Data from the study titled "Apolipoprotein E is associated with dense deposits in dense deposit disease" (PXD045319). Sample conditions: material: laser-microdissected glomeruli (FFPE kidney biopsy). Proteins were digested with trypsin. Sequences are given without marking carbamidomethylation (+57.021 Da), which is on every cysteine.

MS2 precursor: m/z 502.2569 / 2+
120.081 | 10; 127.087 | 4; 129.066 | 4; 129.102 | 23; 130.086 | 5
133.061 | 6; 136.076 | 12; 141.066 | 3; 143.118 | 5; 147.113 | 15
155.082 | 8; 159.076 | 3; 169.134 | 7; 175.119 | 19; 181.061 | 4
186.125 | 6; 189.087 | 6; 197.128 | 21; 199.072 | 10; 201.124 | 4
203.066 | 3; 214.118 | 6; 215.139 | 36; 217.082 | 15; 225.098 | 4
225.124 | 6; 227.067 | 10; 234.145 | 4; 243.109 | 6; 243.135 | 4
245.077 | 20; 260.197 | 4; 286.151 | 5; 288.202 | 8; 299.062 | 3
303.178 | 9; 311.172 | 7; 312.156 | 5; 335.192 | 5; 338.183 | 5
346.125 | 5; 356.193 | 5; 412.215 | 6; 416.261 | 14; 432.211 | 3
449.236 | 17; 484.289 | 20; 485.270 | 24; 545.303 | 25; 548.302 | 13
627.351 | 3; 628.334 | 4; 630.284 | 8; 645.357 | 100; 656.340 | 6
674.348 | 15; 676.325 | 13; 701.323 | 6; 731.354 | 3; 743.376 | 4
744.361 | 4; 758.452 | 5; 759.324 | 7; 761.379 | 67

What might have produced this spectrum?
ELSEQ(deam)IQR
ID confidence: 99%
Runners-up: none

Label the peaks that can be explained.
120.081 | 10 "?"; 127.087 | 4 "?"; 129.066 | 4 "?"; 129.102 | 23 "?"; 130.086 | 5 "?"
133.061 | 6 "?"; 136.076 | 12 "?"; 141.066 | 3 "?"; 143.118 | 5 "?"; 147.113 | 15 "?"
155.082 | 8 "?"; 159.076 | 3 "?"; 169.134 | 7 "?"; 175.119 | 19 "y1"; 181.061 | 4 "?"
186.125 | 6 "?"; 189.087 | 6 "?"; 197.128 | 21 "?"; 199.072 | 10 "?"; 201.124 | 4 "?"
203.066 | 3 "?"; 214.118 | 6 "?"; 215.139 | 36 "a2"; 217.082 | 15 "?"; 225.098 | 4 "?"
225.124 | 6 "b2-H2O"; 227.067 | 10 "?"; 234.145 | 4 "?"; 243.109 | 6 "?"; 243.135 | 4 "b2"
245.077 | 20 "?"; 260.197 | 4 "?"; 286.151 | 5 "y2-NH3"; 288.202 | 8 "?"; 299.062 | 3 "?"
303.178 | 9 "y2"; 311.172 | 7 "?"; 312.156 | 5 "b3-H2O"; 335.192 | 5 "?"; 338.183 | 5 "?"
346.125 | 5 "internal SEQ(deam)"; 356.193 | 5 "?"; 412.215 | 6 "?"; 416.261 | 14 "y3"; 432.211 | 3 "?"
449.236 | 17 "?"; 484.289 | 20 "?"; 485.270 | 24 "?"; 545.303 | 25 "y4"; 548.302 | 13 "?"
627.351 | 3 "?"; 628.334 | 4 "?"; 630.284 | 8 "?"; 645.357 | 100 "?"; 656.340 | 6 "y5-H2O"
674.348 | 15 "y5"; 676.325 | 13 "?"; 701.323 | 6 "?"; 731.354 | 3 "?"; 743.376 | 4 "?"
744.361 | 4 "?"; 758.452 | 5 "?"; 759.324 | 7 "?"; 761.379 | 67 "y6"

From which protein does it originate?
Ezrin (EZR, P15311), residues 364 to 371.

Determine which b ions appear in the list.
b2.

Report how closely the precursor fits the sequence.
The theoretical value, m/z 502.2564, yields a relative error of +1.1 ppm.

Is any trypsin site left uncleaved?
None present.